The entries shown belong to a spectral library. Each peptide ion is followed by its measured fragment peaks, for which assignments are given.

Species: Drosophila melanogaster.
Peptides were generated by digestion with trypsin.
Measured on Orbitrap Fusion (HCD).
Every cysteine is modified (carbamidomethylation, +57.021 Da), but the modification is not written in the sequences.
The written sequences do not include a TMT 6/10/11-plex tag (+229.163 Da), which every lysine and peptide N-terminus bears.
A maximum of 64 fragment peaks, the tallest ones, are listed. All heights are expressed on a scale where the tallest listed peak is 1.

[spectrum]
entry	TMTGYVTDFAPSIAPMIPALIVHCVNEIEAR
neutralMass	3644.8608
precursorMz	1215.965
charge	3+
# M/Z, I, assignment
110.071, 0.12, imm. H
120.081, 0.62, imm. F
136.076, 0.09, imm. Y
153.102, 0.09, 
157.097, 0.11, int(PS-CO)
159.092, 0.08, 
167.081, 0.10, int(PS-H2O)
169.097, 0.24, int(AP)
175.119, 0.12, y1
185.092, 0.23, int(PS)
201.105, 0.15, int(PM-CO)
227.955, 0.16, 
227.965, 0.22, 
229.100, 0.24, int(PM)
230.170, 0.20, intact tag
246.155, 0.16, y2
270.181, 0.09, 
280.165, 0.16, int(PSI-H2O)
282.181, 0.33, int(IAP)
298.176, 0.19, int(PSI)
300.137, 0.09, int(APM)
342.184, 0.11, int(PMI)
367.270, 0.09, 
369.212, 0.09, int(APSI)
395.265, 0.12, int(IPAL)
403.717, 0.07, 
407.165, 0.07, 
413.223, 0.07, int(IAPM)
441.733, 0.15, 
462.259, 0.08, b2
483.251, 0.11, 
540.765, 0.09, 
563.305, 0.13, b3
620.329, 0.15, b4
631.394, 0.08, int(PALIVH)
658.820, 0.10, 
680.207, 0.07, 
730.844, 0.07, 
755.397, 0.09, a5
783.390, 0.54, b5
831.435, 0.07, 
832.666, 0.07, 
882.459, 0.42, b6
925.928, 0.07, 
983.508, 0.17, b7
990.465, 0.18, y8
1098.531, 1.00, b8
1127.523, 0.41, y9
1217.603, 0.08, a9
1226.593, 0.22, y10
1245.596, 0.35, b9
1316.636, 0.65, b10
1340.677, 0.10, 
1491.621, 0.09, 
1523.793, 0.10, y13
1620.849, 0.69, y14
1962.019, 0.14, y17
1963.033, 0.23, y17 isotope
2033.029, 0.07, 
2058.802, 0.07, 
2208.862, 0.07, 
2239.947, 0.10, 
2652.879, 0.09, 
3356.419, 0.13, 
Match confidence: 99%

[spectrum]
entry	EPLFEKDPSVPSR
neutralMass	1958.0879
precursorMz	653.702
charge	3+
# M/Z, I, assignment
110.071, 0.04, 
112.087, 0.05, imm. R-NH3
115.086, 0.04, 
116.070, 0.04, 
120.081, 0.14, imm. F
157.097, 0.04, int(PS-CO)
158.092, 0.06, y1-NH3
167.081, 0.04, int(PS-H2O)
173.149, 0.05, 
175.119, 0.34, y1
176.160, 0.10, 
183.149, 0.04, int(PL-CO)
185.092, 0.07, int(PS)
188.159, 0.08, 
211.144, 0.06, int(PL)
227.957, 0.07, 
229.186, 0.04, 
230.170, 0.67, intact tag
245.124, 0.05, y2-NH3
274.187, 0.20, 
331.217, 0.19, a1
342.177, 0.21, y3-NH3
359.214, 0.32, b1
376.276, 0.06, 
433.264, 0.07, 
456.265, 0.05, b2
473.292, 0.05, int(KD)
480.268, 0.04, 
490.263, 0.04, 
557.823, 0.04, y8^2
569.349, 0.06, b3
590.839, 0.06, 
593.348, 0.05, b6-NH3^2
604.836, 0.12, 
623.380, 0.06, 
624.347, 0.07, y6-H2O
642.356, 1.00, y6
643.435, 0.07, 
659.375, 0.55, b7^2
664.384, 0.05, 
664.877, 0.05, 
668.872, 0.04, 
678.874, 0.07, 
688.422, 0.04, 
734.915, 0.05, 
737.419, 0.05, 
742.412, 0.05, b9-H2O^2
749.401, 0.06, int(FEKD)
751.419, 0.14, b9^2
786.956, 0.08, 
800.948, 0.26, b10^2
845.463, 0.04, b5
900.986, 0.24, 
902.992, 0.11, 
959.539, 0.21, int(PLFEKD)
1093.565, 0.04, 
1094.567, 0.07, 
1148.681, 0.04, 
1159.616, 0.14, 
1162.629, 0.06, 
1442.766, 0.09, 
1642.836, 0.10, 
1644.833, 0.06, 
1648.859, 0.05, 
Match confidence: 99%

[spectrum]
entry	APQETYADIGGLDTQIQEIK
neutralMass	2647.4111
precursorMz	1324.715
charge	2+
# M/Z, I, assignment
116.070, 0.06, 
136.075, 0.09, imm. Y
175.119, 0.66, 
176.159, 0.08, 
212.102, 0.11, int(TQ-H2O)
226.118, 0.18, int(PQ)
227.966, 0.06, 
230.113, 0.06, int(TQ)
230.169, 1.00, intact tag
268.165, 0.08, 
273.211, 0.34, a1
274.187, 0.18, 
301.206, 0.68, b1
355.161, 0.18, int(PQE)
368.192, 0.06, 
376.275, 0.52, y1
386.166, 0.07, 
426.197, 0.10, 
438.198, 0.09, 
454.228, 0.12, 
456.208, 0.08, int(PQET)
459.219, 0.06, 
489.359, 0.33, y2
498.323, 0.08, a3
499.195, 0.06, 
517.207, 0.07, 
526.318, 0.11, b3
568.308, 0.13, 
611.314, 0.25, 
618.401, 0.22, y3
627.366, 0.12, a4
628.338, 0.19, 
655.361, 0.25, b4
680.267, 0.07, 
729.432, 0.09, y4-NH3
746.460, 0.26, y4
756.407, 0.21, b5
774.377, 0.07, 
791.404, 0.06, 
805.333, 0.13, 
859.543, 0.16, y5
891.480, 0.06, a6
919.471, 0.18, b6
922.445, 0.06, 
987.598, 0.06, y6
990.511, 0.11, b7
1088.650, 0.20, y7
1105.534, 0.44, b8
1203.679, 0.07, y8
1218.616, 0.12, b9
1275.646, 0.06, b10
1281.586, 0.31, 
1295.598, 0.06, 
1307.598, 0.16, 
1332.667, 0.07, b11
1374.783, 0.06, 
1430.804, 0.14, y11
1431.806, 0.21, y11 isotope
1543.891, 0.09, y12
1544.886, 0.15, y12 isotope
1560.762, 0.07, b13
1659.917, 0.06, 
1730.961, 0.07, 
1790.882, 0.07, 
Match confidence: 99%

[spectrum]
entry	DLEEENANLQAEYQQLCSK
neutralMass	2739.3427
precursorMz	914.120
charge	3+
# M/Z, I, assignment
110.071, 0.33, 
136.076, 0.73, imm. Y
147.484, 0.22, 
161.330, 0.22, 
167.093, 0.26, 
200.102, 0.23, 
202.284, 0.21, 
227.955, 0.85, 
227.966, 0.80, 
228.134, 0.26, 
230.170, 0.69, intact tag
272.124, 0.25, 
287.163, 0.28, 
292.129, 0.32, 
345.198, 0.40, b1
352.301, 0.25, 
376.276, 0.68, y1
463.307, 0.56, y2
494.338, 0.23, 
533.277, 0.30, 
587.322, 0.55, b3
623.338, 1.00, y3
630.212, 0.24, 
637.095, 0.24, 
668.346, 0.25, 
696.340, 0.86, 
716.368, 0.68, b4
736.424, 0.54, y4
755.375, 0.28, 
765.360, 0.67, 
773.400, 0.32, 
783.373, 0.98, 
801.394, 0.56, 
820.472, 0.30, 
845.407, 0.64, b5
959.452, 0.61, b6
992.529, 0.27, y6
1030.488, 0.52, b7
1054.777, 0.30, 
1095.554, 0.45, 
1103.338, 0.26, 
1134.824, 0.26, 
1143.862, 0.31, 
1144.531, 0.76, b8
1227.522, 0.27, 
1257.610, 0.52, b9
1341.592, 0.26, 
1491.163, 0.25, 
1703.582, 0.25, 
2510.270, 0.32, 
Match confidence: 99%